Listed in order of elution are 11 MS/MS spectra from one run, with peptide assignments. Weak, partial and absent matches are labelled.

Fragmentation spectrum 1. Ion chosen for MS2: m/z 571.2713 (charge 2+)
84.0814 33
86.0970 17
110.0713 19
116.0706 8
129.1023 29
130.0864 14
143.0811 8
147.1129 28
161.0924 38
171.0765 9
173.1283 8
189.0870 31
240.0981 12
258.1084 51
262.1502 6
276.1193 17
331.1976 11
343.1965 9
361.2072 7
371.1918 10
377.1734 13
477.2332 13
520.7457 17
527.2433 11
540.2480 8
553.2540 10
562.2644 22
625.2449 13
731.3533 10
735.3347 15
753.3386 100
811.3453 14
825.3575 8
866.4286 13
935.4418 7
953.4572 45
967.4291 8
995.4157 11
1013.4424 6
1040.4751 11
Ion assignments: 147.1129: y1 | 331.1976: y3 | 753.3386: y7 | 377.1734: y7++ | 866.4286: y8 | 953.4572: y9 | 477.2332: y9++ | 520.7457: y10++ | 189.0870: b2 | 276.1193: b3 | 811.3453: b8 | 129.1023: y1-H2O | 130.0864: y1-NH3 | 735.3347: y7-H2O | 935.4418: y9-H2O | 171.0765: b2-H2O | 258.1084: b3-H2O | 371.1918: b4-H2O | 161.0924: a2 | 562.2644: precursor-H2O++ | 84.0814: Imm-K-NH3 | 86.0970: Imm-L/I
Candidate peptides:
* TSSLPESSPSK and a sodium ion in place of a proton (+21.982 Da), position not fixed by the fragments | very likely

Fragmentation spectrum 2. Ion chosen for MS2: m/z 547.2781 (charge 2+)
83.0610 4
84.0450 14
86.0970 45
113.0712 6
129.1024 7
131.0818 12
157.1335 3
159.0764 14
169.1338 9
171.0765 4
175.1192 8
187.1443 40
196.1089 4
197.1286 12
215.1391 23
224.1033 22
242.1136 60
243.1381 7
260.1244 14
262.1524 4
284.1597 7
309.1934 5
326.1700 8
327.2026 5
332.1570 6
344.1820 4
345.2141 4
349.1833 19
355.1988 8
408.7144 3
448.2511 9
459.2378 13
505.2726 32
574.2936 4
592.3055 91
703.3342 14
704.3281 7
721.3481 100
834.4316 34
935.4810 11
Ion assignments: 175.1192: y1 | 262.1524: y2 | 349.1833: y3 | 448.2511: y4 | 505.2726: y5 | 592.3055: y6 | 721.3481: y7 | 834.4316: y8 | 935.4810: y9 | 159.0764: b2 | 260.1244: b3 | 332.1570: y3-NH3 | 574.2936: y6-H2O | 703.3342: y7-H2O | 704.3281: y7-NH3 | 408.7144: y8-H2O++ | 459.2378: y9-H2O++ | 242.1136: b3-H2O | 355.1988: b4-H2O | 131.0818: a2 | 187.1443: int TL-CO | 197.1286: int TL-H2O | 215.1391: int TL | 326.1700: int TLE-H2O | 344.1820: int TLE | 84.0450: Imm-E-H2O | 86.0970: Imm-L/I
Candidate peptides:
* ASTLESGVSSR | likely

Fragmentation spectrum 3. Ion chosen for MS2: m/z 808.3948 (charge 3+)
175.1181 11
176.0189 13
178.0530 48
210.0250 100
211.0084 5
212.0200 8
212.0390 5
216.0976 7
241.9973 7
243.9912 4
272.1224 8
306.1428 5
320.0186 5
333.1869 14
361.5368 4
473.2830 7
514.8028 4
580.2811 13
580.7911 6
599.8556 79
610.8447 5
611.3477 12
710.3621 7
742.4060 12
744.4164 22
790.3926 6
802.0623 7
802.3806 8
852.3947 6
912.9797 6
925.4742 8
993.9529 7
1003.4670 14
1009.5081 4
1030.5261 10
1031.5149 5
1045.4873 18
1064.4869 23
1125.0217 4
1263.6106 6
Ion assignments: 175.1181: y1 | 333.1869: y3 | 1003.4670: y10 | 580.2811: y11++ | 852.3947: y16++ | 306.1428: b3 | 1263.6106: b12 | 710.3621: b13++ | 1045.4873: b20++ | 216.0976: y4-NH3++ | 993.9529: y19-NH3++ | 802.0623: precursor-H2O+++ | 802.3806: precursor-NH3+++
Candidate peptides:
* FGTLGSRPGQFDRPAGVAC(cam)DASR picked at isotope +1 | very likely

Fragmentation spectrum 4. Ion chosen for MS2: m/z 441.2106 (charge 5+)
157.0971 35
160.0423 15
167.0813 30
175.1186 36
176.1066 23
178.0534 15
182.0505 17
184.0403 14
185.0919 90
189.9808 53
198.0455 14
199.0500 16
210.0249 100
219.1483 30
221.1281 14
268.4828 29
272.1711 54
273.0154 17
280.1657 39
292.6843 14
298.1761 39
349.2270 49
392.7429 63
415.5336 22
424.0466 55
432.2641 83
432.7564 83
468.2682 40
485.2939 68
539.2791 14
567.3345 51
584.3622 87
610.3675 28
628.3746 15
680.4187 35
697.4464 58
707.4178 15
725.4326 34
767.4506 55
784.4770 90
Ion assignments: 539.2791: y4 | 219.1483: a2
Candidate peptides:
* VFTC(cam)SVMHEALHNHYTQK | toss-up

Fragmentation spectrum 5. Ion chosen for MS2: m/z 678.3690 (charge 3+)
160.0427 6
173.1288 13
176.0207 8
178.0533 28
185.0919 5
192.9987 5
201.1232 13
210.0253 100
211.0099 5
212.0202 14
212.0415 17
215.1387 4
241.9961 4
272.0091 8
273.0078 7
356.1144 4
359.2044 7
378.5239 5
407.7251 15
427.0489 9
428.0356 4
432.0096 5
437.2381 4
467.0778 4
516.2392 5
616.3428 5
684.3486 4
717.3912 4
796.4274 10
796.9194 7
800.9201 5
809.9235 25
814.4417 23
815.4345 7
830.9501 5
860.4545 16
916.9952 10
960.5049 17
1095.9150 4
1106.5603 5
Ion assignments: 359.2044: y3 | 616.3428: y5 | 717.3912: y6 | 814.4417: y7 | 407.7251: y7++ | 809.9235: y14++ | 860.4545: y15++ | 916.9952: y16++ | 960.5049: y17++ | 201.1232: b2 | 1106.5603: b10 | 796.4274: y7-H2O | 800.9201: y14-H2O++ | 173.1288: a2
Candidate peptides:
* LSLTPTDVKELPTKEPSR with a sodium ion in place of a proton (+21.982 Da); the site is not settled | very likely

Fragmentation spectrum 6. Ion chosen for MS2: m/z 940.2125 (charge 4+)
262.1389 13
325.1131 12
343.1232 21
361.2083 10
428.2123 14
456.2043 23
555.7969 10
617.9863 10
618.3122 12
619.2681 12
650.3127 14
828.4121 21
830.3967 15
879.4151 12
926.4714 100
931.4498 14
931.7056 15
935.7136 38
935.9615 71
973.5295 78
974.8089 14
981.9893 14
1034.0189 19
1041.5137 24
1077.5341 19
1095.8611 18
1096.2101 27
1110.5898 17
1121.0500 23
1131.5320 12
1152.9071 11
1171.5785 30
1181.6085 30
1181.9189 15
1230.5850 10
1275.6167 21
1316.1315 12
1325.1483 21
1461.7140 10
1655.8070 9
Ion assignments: nothing assigned
Candidate peptides: unidentified

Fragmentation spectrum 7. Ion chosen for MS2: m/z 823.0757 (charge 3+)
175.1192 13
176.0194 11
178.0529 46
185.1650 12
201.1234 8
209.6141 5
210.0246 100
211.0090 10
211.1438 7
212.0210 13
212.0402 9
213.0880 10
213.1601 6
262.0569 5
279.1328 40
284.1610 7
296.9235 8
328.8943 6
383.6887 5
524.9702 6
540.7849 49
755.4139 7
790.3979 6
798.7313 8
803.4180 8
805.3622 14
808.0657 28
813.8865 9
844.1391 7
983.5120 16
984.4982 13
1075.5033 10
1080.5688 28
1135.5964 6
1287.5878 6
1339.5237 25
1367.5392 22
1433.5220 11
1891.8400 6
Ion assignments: 175.1192: y1 | 755.4139: y7 | 983.5120: y9 | 1080.5688: y10 | 540.7849: y10++ | 211.1438: b2 | 1075.5033: b10 | 1287.5878: b12
Candidate peptides:
* IPNSYEVSNAPDVPPMGLVSSHR picked at isotope +1 | very likely

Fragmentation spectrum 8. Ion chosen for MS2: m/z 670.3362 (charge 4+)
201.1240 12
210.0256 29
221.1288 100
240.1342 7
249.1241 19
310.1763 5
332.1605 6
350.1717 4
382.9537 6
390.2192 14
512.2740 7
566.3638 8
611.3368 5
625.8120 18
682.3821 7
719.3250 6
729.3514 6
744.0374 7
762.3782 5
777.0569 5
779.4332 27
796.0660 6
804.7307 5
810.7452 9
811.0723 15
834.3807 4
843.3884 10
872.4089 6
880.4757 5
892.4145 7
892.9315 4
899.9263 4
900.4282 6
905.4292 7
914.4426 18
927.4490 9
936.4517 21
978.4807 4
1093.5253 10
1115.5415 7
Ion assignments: 310.1763: y2 | 512.2740: y4 | 611.3368: y5 | 682.3821: y6 | 779.4332: y7 | 390.2192: y7++ | 880.4757: y8 | 936.4517: y17++ | 1115.5415: y20++ | 744.0374: y20+++ | 777.0569: y21+++ | 810.7452: y22+++ | 249.1241: b2 | 350.1717: b3 | 843.3884: b15++ | 899.9263: b16++ | 927.4490: y17-H2O++ | 332.1605: b3-H2O | 834.3807: b15-H2O++ | 221.1288: a2 | 201.1240: int TV | 811.0723: y22+++ iso1 | 900.4282: b16++ iso1
Candidate peptides:
* TFTVTEKPEVIDASELTPAVTTYK with a potassium ion in place of a proton (+37.956 Da); the site is not settled | toss-up

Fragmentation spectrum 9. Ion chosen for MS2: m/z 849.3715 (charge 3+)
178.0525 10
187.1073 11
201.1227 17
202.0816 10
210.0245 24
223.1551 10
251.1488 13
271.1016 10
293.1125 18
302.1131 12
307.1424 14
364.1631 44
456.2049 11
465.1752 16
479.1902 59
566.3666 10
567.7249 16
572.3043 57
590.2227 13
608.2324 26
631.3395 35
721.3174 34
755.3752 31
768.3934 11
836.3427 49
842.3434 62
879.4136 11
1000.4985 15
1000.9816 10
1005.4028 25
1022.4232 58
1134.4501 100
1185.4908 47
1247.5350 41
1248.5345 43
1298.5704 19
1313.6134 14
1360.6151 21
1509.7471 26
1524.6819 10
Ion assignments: 307.1424: y2 | 364.1631: y3 | 479.1902: y4 | 608.2324: y5 | 721.3174: y6 | 836.3427: y7 | 1022.4232: y8 | 1185.4908: y9 | 1298.5704: y10 | 251.1488: b2 | 842.3434: b8 | 1005.4028: b9 | 1134.4501: b10 | 567.7249: b10++ | 1247.5350: b11 | 1360.6151: b12 | 590.2227: y5-H2O | 223.1551: a2 | 202.0816: int SN | 293.1125: int YE | 302.1131: int WD | 465.1752: int YWD | 1248.5345: b11 iso1
Candidate peptides:
* HIMSNSGDYEILYWDIEN(deam)GC(cam)K picked at isotope +1 | very likely

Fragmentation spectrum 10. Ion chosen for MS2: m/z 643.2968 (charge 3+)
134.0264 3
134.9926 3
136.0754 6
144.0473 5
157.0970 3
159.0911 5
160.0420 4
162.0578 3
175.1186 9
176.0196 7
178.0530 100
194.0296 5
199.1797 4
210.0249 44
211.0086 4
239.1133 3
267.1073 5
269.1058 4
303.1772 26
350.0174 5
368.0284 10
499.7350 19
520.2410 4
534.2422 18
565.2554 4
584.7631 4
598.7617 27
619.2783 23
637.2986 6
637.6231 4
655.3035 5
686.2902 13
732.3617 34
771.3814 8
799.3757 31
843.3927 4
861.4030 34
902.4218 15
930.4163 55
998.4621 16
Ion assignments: 175.1186: y1 | 303.1772: y3 | 619.2783: y6 | 732.3617: y7 | 861.4030: y8 | 998.4621: y9 | 499.7350: y9++ | 565.2554: y10++ | 686.2902: b6 | 799.3757: b7 | 930.4163: b8 | 534.2422: b9++ | 598.7617: b10++ | 655.3035: b11++ | 843.3927: y8-H2O | 771.3814: a7 | 902.4218: a8 | 637.6231: precursor-NH3+++ | 239.1133: int HE-CO | 267.1073: int HE | 269.1058: int MH
Candidate peptides:
* C(pyrocam)RDLSALMHELSNDGAR | likely

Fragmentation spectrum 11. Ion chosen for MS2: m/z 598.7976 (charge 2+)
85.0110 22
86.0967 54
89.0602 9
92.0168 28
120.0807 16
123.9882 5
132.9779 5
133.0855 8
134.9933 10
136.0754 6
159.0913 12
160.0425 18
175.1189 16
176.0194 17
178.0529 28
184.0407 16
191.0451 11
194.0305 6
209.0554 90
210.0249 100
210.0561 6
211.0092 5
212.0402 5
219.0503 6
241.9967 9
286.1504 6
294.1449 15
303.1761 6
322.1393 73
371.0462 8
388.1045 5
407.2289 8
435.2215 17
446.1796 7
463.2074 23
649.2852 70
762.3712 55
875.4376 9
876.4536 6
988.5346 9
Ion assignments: 175.1189: y1 | 303.1761: y2 | 463.2074: y3 | 649.2852: y4 | 762.3712: y5 | 988.5346: y7 | 209.0554: b2 | 322.1393: b3 | 435.2215: b4 | 286.1504: y2-NH3 | 446.1796: y3-NH3 | 191.0451: b2-H2O | 294.1449: a3 | 407.2289: a4 | 86.0967: Imm-L/I | 159.0913: Imm-W | 210.0561: b2 iso1
Candidate peptides:
* EGLLLWC(cam)QR plus a sodium ion in place of a proton (+21.982 Da), site not determined | very likely

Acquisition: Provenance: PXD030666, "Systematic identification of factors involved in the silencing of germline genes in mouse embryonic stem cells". The sample under study is from Mus musculus. The study seeks factors that silence germline genes in mouse embryonic stem cells, using a genome-wide CRISPR knockout screen with a Dazl-GFP reporter. For proteomics, endogenous USP7 was immunoprecipitated from wild-type and Usp7-knockout embryonic stem cells in three independent experiments. The knockout cells serve as the negative control for identifying USP7 interactors. Conditions of this sample: material: embryonic stem cells; genotype: Usp7 knockout; treatment: anti-USP7 immunoprecipitation; extract: USP7 immunoprecipitate. Protein digestion was performed with trypsin. Mass spectrometer used: Q Exactive Plus.